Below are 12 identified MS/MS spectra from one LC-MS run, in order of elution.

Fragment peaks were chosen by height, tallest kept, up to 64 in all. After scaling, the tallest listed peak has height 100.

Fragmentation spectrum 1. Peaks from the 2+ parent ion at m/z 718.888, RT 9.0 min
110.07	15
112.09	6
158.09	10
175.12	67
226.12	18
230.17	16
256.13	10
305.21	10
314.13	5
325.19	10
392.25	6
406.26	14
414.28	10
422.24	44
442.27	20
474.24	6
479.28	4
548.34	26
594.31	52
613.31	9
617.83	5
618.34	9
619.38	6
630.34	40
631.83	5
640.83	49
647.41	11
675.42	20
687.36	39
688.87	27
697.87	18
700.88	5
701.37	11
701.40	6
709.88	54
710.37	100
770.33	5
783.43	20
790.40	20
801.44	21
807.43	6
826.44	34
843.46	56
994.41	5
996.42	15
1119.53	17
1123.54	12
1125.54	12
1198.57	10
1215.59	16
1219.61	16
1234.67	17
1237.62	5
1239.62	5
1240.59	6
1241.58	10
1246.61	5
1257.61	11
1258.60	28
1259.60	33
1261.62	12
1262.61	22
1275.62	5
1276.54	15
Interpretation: [TMTpro]-SSDGRPQVMR [high]
Assignments: 112.09 [imm(R-NH3)]; 158.09 [y1-NH3+]; 175.12 [y1+]; 226.12 [int. PQ]; 305.21 [cleaved tag]; 325.19 [int. PQV]; 392.25 [b1+]; 422.24 [y7++]; 479.28 [b2+]; 594.31 [b3+]; 613.31 [y5-NH3+]; 630.34 [y5+]; 631.83 [b9++]; 709.88 [precursor-H2O++]; 710.37 [precursor-NH3++]; 790.40 [b5-NH3+]; 807.43 [b5+]; 826.44 [y7-NH3+]; 843.46 [y7+]

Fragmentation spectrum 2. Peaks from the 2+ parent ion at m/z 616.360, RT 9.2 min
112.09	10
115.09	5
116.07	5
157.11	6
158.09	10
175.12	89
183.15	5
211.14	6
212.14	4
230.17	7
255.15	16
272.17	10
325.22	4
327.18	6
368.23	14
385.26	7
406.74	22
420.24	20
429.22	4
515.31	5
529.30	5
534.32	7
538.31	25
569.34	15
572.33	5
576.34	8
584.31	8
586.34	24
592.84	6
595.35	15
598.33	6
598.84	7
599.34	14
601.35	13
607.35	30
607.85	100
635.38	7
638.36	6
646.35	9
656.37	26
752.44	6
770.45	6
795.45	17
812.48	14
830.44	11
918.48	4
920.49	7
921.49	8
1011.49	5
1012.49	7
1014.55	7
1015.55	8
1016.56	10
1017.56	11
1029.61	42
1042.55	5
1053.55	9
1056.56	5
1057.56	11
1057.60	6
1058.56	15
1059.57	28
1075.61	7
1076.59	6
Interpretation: [TMTpro]-DRSPSPLR [very high]
Assignments: 112.09 [imm(R-NH3)]; 157.11 [y1-H2O+]; 158.09 [y1-NH3+]; 175.12 [y1+]; 183.15 [int. PL-CO]; 211.14 [int. PL]; 368.23 [y3-NH3+]; 385.26 [y3+]; 406.74 [y7++]; 420.24 [b1+]; 529.30 [b7++]; 569.34 [y5+]; 576.34 [b2+]; 607.35 [precursor-H2O++]; 607.85 [precursor-NH3++]; 635.38 [a3+]; 638.36 [y6-H2O+]; 646.35 [b3-NH3+]; 656.37 [y6+]; 795.45 [y7-NH3+]; 812.48 [y7+]; 830.44 [b5-NH3+]; 1029.61 [a7+]; 1057.60 [b7+]

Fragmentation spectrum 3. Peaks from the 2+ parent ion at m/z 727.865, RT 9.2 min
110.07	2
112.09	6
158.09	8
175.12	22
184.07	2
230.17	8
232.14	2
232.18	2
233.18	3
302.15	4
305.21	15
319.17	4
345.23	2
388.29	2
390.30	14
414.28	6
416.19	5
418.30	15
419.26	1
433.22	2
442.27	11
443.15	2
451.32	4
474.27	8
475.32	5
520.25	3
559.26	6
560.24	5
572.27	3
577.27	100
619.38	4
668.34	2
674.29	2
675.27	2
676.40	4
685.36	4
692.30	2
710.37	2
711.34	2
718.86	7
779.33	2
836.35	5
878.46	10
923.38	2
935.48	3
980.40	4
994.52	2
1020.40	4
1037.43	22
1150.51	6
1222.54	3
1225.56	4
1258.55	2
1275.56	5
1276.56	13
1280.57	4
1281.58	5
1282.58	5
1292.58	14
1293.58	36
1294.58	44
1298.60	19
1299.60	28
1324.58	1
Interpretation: [TMTpro]-IGGSGSDGSNSGR [very high]
Assignments: 112.09 [imm(R-NH3)]; 158.09 [y1-NH3+]; 175.12 [y1+]; 232.14 [y2+]; 302.15 [y3-NH3+]; 305.21 [cleaved tag]; 319.17 [y3+]; 390.30 [a1+]; 416.19 [y4-NH3+]; 418.30 [b1+]; 433.22 [y4+]; 475.32 [b2+]; 520.25 [y5+]; 559.26 [y6-H2O+]; 560.24 [y6-NH3+]; 577.27 [y6+]; 619.38 [b4+]; 674.29 [y7-H2O+]; 675.27 [y7-NH3+]; 676.40 [b5+]; 692.30 [y7+]; 718.86 [precursor-H2O++]; 779.33 [y8+]; 836.35 [y9+]; 878.46 [b7+]; 923.38 [y10+]; 935.48 [b8+]; 980.40 [y11+]; 1020.40 [y12-NH3+]; 1037.43 [y12+]

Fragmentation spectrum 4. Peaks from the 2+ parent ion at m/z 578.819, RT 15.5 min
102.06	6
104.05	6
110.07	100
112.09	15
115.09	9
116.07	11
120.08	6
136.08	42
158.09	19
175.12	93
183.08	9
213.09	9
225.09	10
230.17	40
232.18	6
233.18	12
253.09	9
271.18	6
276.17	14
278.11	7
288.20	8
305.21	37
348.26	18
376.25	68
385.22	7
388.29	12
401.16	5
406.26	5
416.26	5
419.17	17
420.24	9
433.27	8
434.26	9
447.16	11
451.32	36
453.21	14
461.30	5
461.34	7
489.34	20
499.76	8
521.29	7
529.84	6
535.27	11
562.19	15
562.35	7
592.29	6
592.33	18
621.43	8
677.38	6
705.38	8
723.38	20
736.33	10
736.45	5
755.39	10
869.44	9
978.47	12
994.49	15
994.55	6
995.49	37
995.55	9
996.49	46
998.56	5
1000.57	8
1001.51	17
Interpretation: [TMTpro]-ESAYNLR [very high]
Assignments: 102.06 [imm(E)]; 112.09 [imm(R-NH3)]; 136.08 [imm(Y)]; 158.09 [y1-NH3+]; 175.12 [y1+]; 271.18 [y2-NH3+]; 288.20 [y2+]; 305.21 [cleaved tag]; 385.22 [y3-NH3+]; 406.26 [a1+]; 434.26 [b1+]; 521.29 [b2+]; 592.33 [b3+]; 705.38 [y6-H2O+]; 723.38 [y6+]; 755.39 [b4+]; 869.44 [b5+]

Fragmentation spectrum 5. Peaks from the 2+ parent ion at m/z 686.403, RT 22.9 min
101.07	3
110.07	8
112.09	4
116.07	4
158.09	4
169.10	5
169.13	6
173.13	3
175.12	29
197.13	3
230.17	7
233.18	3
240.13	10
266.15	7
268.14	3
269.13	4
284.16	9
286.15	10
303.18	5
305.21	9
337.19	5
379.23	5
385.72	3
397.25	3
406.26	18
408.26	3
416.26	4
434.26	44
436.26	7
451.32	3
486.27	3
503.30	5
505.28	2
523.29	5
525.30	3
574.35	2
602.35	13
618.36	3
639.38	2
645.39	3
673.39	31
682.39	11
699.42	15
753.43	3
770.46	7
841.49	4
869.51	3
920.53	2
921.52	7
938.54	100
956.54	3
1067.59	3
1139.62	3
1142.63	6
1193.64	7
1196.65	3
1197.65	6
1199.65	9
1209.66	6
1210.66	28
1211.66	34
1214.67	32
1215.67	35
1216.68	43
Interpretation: [TMTpro]-EPAAPVSIQR [very high]
Assignments: 101.07 [imm(Q)]; 112.09 [imm(R-NH3)]; 158.09 [y1-NH3+]; 169.10 [int. PA]; 169.13 [int. PV-CO]; 175.12 [y1+]; 197.13 [int. PV]; 240.13 [int. PAA]; 266.15 [int. PVS-H2O]; 284.16 [int. PVS]; 286.15 [y2-NH3+]; 303.18 [y2+]; 305.21 [cleaved tag]; 337.19 [int. PAAP]; 397.25 [int. PVSI]; 406.26 [a1+]; 416.26 [y3+]; 434.26 [b1+]; 436.26 [int. PAAPV]; 486.27 [y4-NH3+]; 503.30 [y4+]; 523.29 [int. PAAPVS]; 525.30 [int. PVSIQ]; 574.35 [a3+]; 602.35 [b3+]; 645.39 [a4+]; 673.39 [b4+]; 682.39 [y6-NH3+]; 699.42 [y6+]; 753.43 [y7-NH3+]; 770.46 [y7+]; 841.49 [y8+]; 869.51 [b6+]; 920.53 [y9-H2O+]; 921.52 [y9-NH3+]; 938.54 [y9+]; 956.54 [b7+]

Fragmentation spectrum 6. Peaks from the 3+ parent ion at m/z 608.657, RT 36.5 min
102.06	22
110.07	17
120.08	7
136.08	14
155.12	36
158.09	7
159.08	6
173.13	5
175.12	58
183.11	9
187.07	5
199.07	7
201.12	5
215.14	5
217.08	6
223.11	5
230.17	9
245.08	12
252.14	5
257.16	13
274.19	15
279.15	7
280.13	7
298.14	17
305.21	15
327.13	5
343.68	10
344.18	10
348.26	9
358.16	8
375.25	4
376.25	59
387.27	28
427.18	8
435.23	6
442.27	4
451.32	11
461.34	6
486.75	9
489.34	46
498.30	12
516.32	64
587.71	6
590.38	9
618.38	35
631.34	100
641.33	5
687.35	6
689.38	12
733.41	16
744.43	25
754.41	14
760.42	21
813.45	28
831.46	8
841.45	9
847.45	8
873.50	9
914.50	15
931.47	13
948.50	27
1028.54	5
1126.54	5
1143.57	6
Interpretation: [TMTpro]-ALENNM[Oxidation]SLDEIVR [very high]
Assignments: 102.06 [imm(E)]; 158.09 [y1-NH3+]; 173.13 [int. SL-CO]; 175.12 [y1+]; 183.11 [int. SL-H2O]; 201.12 [int. SL]; 217.08 [int. DE-CO]; 245.08 [int. DE]; 257.16 [y2-NH3+]; 274.19 [y2+]; 305.21 [cleaved tag]; 348.26 [a1+]; 358.16 [int. LDE]; 376.25 [b1+]; 387.27 [y3+]; 461.34 [a2+]; 489.34 [b2+]; 498.30 [y4-H2O+]; 516.32 [y4+]; 590.38 [a3+]; 618.38 [b3+]; 631.34 [y5+]; 744.43 [y6+]; 813.45 [y7-H2O+]; 831.46 [y7+]; 914.50 [y8-CH4SO+]; 1028.54 [y9-CH4SO+]

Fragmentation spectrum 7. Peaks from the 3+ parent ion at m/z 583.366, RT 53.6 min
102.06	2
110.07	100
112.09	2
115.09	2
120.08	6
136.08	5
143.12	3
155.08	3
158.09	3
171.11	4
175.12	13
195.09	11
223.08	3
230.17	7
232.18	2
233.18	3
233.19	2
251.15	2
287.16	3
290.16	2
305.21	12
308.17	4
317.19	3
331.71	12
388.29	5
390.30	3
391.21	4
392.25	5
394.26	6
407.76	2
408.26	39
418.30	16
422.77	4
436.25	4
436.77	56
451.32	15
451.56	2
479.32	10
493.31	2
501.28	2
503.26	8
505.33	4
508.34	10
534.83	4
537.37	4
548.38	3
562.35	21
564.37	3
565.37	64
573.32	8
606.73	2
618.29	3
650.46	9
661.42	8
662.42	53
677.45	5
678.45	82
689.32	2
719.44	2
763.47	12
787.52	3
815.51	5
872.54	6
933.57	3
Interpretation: [TMTpro]-LFLHGITPGGK[TMTpro] [very high]
Assignments: 110.07 [imm(H)]; 120.08 [imm(F)]; 143.12 [int. GI-CO]; 155.08 [int. PG]; 171.11 [int. GI]; 195.09 [int. HG]; 251.15 [int. LH]; 305.21 [cleaved tag]; 308.17 [int. LHG]; 331.71 [y4++]; 390.30 [a1+]; 408.26 [b4++]; 418.30 [b1+]; 436.77 [b5++]; 451.32 [y1+]; 493.31 [b6++]; 508.34 [y2+]; 534.83 [b7-H2O++]; 537.37 [a2+]; 565.37 [b2+]; 650.46 [a3+]; 662.42 [y4+]; 678.45 [b3+]; 763.47 [y5+]; 787.52 [a4+]; 815.51 [b4+]; 872.54 [b5+]; 933.57 [y7+]

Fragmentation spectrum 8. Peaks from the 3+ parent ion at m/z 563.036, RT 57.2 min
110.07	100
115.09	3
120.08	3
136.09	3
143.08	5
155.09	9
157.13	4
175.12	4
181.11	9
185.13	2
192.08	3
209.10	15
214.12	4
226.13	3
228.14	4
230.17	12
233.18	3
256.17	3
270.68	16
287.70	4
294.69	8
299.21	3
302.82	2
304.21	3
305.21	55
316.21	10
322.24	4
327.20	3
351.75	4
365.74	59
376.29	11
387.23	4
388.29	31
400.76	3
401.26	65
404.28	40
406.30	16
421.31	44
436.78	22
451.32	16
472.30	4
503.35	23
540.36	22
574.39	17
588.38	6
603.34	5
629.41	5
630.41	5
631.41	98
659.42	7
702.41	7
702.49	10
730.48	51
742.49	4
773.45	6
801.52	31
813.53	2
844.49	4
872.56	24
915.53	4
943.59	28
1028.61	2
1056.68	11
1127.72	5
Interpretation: [TMTpro]-LRNLARAHK[TMTpro] [high]
Assignments: 110.07 [imm(H)]; 287.70 [b2++]; 294.69 [y2++]; 401.26 [b4++]; 436.78 [b5++]; 451.32 [y1+]; 574.39 [b2+]; 588.38 [y2+]; 659.42 [y3+]; 801.52 [b4+]; 872.56 [b5+]

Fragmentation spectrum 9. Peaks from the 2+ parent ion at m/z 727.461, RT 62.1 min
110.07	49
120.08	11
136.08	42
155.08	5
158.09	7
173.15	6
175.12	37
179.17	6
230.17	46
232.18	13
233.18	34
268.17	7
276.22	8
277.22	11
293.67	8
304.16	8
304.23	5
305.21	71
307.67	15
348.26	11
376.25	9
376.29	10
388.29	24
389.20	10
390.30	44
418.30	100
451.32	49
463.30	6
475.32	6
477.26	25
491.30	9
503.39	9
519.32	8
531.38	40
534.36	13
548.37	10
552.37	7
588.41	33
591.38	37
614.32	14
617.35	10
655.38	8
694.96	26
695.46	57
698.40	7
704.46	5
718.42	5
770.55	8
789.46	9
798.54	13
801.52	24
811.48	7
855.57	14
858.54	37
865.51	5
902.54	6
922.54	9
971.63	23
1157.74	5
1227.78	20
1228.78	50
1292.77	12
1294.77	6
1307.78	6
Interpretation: [TMTpro]-WLNALTK[TMTpro] [high] / [TMTpro]-LLGPLGM[Oxidation]K[TMTpro] as its M+1 isotope [very low]
Assignments, taking the likeliest candidate: 305.21 [cleaved tag]; 451.32 [y1+]; 463.30 [a1+]; 491.30 [b1+]; 534.36 [y2-H2O+]; 552.37 [y2+]; 718.42 [b3+]; 789.46 [b4+]; 902.54 [b5+]

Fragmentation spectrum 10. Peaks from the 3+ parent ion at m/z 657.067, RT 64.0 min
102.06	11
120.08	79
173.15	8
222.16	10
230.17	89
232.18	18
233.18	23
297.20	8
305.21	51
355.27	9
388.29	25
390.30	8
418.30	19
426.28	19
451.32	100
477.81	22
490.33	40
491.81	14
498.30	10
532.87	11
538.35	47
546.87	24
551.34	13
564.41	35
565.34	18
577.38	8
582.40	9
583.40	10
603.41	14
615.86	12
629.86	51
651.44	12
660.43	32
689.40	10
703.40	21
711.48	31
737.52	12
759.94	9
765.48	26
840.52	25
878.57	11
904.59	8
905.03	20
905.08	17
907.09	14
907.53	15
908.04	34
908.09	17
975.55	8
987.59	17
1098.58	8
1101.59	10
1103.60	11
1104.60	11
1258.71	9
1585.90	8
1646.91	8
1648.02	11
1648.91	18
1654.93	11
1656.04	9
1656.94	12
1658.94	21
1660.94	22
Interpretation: [TMTpro]-K[TMTpro]NMFEFLK[TMTpro] [very high]
Assignments: 102.06 [imm(E)]; 120.08 [imm(F)]; 305.21 [cleaved tag]; 426.28 [b2++]; 451.32 [y1+]; 491.81 [b3++]; 564.41 [y2+]; 565.34 [b4++]; 629.86 [b5++]; 703.40 [b6++]; 711.48 [y3+]; 737.52 [b1+]; 759.94 [b7++]; 840.52 [y4+]; 987.59 [y5+]; 1258.71 [b5+]

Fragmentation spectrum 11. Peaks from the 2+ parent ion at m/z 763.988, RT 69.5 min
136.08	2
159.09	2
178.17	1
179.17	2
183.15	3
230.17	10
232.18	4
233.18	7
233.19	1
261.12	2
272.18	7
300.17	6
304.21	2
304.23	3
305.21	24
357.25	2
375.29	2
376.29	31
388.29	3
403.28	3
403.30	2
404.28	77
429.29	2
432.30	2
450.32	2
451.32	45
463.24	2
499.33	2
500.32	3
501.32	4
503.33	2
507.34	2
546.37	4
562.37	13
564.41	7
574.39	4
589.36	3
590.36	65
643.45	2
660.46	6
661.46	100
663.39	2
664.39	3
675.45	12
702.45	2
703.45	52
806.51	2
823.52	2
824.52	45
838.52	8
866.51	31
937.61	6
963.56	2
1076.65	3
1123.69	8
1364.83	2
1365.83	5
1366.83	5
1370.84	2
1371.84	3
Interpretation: [TMTpro]-VWIYPIK[TMTpro] [very high]
Assignments: 136.08 [imm(Y)]; 159.09 [imm(W)]; 261.12 [int. YP]; 272.18 [int. WI-CO]; 300.17 [int. WI]; 305.21 [cleaved tag]; 376.29 [a1+]; 404.28 [b1+]; 451.32 [y1+]; 463.24 [int. WIY]; 562.37 [a2+]; 564.41 [y2+]; 590.36 [b2+]; 643.45 [y3-H2O+]; 661.46 [y3+]; 675.45 [a3+]; 703.45 [b3+]; 806.51 [y4-H2O+]; 824.52 [y4+]; 838.52 [a4+]; 866.51 [b4+]; 937.61 [y5+]; 963.56 [b5+]; 1076.65 [b6+]; 1123.69 [y6+]

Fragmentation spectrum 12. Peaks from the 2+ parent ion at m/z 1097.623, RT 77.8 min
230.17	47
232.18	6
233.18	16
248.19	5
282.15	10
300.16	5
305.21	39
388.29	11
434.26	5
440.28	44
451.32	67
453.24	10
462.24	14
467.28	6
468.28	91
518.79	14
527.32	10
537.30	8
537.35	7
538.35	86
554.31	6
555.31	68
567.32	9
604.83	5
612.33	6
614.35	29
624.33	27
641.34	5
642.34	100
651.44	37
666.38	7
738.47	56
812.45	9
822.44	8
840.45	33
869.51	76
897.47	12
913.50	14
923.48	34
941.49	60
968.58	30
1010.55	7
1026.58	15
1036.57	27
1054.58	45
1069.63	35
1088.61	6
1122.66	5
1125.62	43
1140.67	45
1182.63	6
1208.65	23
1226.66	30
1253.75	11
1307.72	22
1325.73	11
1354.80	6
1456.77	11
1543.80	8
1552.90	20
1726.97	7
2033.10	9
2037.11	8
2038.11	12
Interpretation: [TMTpro]-YSSPTTIATVMSLSK[TMTpro] [very high]
Assignments: 282.15 [int. PTT-H2O]; 300.16 [int. PTT]; 305.21 [cleaved tag]; 440.28 [a1+]; 451.32 [y1+]; 468.28 [b1+]; 527.32 [a2+]; 537.30 [b2-H2O+]; 538.35 [y2+]; 555.31 [b2+]; 614.35 [a3+]; 624.33 [b3-H2O+]; 642.34 [b3+]; 651.44 [y3+]; 738.47 [y4+]; 812.45 [a5+]; 822.44 [b5-H2O+]; 840.45 [b5+]; 869.51 [y5+]; 913.50 [a6+]; 923.48 [b6-H2O+]; 941.49 [b6+]; 968.58 [y6+]; 1026.58 [a7+]; 1036.57 [b7-H2O+]; 1054.58 [b7+]; 1069.63 [y7+]; 1088.61 [precursor-H2O++]; 1122.66 [y8-H2O+]; 1125.62 [b8+]; 1140.67 [y8+]; 1208.65 [b9-H2O+]; 1226.66 [b9+]; 1253.75 [y9+]; 1307.72 [b10-H2O+]; 1325.73 [b10+]; 1354.80 [y10+]; 1456.77 [b11+]; 1543.80 [b12+]; 1552.90 [y12+]; 1726.97 [y14+]

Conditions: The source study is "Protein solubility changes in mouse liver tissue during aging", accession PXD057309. The sample comes from Mus musculus. The study examines how protein solubility changes in mouse liver with age, profiling soluble and insoluble (insolubilome) protein fractions. Liver tissue fractions from mice of different ages were TMT 18-plex labelled, pooled and fractionated, so each run holds all conditions. Recorded for this sample: run type: fraction series; material: liver; fraction: 22. The digestion used trypsin. Acquisition details: instrument Orbitrap Exploris 480, fragmentation HCD.